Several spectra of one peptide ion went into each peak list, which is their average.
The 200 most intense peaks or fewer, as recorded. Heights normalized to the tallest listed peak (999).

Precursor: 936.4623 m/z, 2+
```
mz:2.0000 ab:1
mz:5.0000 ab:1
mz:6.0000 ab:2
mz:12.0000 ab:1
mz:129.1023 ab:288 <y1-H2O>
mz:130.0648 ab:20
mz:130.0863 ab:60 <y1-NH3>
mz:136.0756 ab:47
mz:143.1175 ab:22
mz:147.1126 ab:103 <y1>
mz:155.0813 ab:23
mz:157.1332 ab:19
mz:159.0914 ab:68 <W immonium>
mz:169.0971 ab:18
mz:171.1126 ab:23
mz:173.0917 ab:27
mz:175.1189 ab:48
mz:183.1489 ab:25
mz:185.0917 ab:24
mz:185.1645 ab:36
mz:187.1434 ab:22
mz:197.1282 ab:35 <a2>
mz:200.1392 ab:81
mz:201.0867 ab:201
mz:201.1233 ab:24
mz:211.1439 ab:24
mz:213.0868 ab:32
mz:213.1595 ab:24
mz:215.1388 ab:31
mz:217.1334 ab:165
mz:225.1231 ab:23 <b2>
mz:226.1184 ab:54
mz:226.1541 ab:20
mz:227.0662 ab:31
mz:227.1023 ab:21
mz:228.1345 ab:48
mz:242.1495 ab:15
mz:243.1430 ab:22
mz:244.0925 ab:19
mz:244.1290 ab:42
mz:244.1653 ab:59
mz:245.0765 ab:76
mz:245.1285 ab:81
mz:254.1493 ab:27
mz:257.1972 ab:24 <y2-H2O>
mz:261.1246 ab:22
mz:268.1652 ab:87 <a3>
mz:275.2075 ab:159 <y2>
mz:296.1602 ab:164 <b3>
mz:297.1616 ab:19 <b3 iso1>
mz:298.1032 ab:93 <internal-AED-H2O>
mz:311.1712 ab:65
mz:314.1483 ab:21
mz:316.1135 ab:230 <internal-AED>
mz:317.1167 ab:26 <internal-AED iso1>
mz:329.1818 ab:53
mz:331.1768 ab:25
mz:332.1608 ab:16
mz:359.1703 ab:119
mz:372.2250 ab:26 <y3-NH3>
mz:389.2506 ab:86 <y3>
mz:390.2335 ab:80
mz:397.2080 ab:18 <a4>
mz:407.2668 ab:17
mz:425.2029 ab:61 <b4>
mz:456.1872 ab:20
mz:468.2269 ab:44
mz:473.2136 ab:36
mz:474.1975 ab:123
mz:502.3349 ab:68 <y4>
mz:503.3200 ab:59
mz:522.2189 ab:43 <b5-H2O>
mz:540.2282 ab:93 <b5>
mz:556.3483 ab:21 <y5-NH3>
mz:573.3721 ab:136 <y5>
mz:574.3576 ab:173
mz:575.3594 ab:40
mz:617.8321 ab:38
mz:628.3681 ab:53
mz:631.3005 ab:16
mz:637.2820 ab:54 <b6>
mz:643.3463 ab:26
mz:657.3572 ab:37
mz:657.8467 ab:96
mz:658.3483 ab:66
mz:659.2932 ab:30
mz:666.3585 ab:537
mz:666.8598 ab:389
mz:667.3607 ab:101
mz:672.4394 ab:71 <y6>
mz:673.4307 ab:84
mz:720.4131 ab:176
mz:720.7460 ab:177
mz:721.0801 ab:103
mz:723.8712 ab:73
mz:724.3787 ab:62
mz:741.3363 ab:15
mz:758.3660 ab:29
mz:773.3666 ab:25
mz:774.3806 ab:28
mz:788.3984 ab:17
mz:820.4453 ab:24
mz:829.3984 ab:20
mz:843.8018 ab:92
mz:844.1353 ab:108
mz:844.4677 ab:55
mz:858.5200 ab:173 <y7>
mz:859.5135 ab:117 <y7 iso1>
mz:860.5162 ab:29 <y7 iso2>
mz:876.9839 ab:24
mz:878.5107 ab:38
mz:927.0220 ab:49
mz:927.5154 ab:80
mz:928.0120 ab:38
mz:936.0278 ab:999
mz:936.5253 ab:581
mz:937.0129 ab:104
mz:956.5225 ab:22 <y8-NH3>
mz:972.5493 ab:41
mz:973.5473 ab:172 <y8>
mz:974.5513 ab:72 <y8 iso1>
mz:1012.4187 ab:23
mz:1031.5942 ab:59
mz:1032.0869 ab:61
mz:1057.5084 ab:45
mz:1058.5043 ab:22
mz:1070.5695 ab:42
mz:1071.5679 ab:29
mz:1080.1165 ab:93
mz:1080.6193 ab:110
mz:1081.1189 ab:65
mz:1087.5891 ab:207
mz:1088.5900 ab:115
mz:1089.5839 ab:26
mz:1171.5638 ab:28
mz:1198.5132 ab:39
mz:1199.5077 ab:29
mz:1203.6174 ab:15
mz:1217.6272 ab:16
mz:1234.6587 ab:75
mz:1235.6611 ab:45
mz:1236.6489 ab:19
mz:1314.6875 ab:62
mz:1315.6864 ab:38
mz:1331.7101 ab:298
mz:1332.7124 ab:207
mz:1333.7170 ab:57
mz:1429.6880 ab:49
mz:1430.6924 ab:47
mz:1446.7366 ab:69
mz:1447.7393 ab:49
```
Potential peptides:
- Q(-17.03)LAEDPFN(+0.98)N(+0.98)WVALNKK | probable
PTMs: cyclisation to pyroglutamate on Q1, deamidation on N8 and deamidation on N9; Theoretical neutral mass: 1870.9101 Da

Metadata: The sample comes from Escherichia coli. Frag. method: HCD.